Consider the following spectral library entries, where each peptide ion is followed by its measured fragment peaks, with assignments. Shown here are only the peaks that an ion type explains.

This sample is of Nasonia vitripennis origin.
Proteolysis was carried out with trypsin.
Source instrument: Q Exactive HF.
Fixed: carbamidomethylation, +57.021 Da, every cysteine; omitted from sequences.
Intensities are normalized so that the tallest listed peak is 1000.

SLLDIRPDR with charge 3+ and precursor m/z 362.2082
86.097 925 (imm L/I)
173.128 1000 (a2)
175.119 226 (y1)
201.123 712 (b2)
229.118 56 (internal LD)
328.695 825 (y5++)
386.208 99 (y6++)
387.199 62 (y3)
442.751 387 (y7++)
499.298 57 (y8++)
Posterior probability: 0.99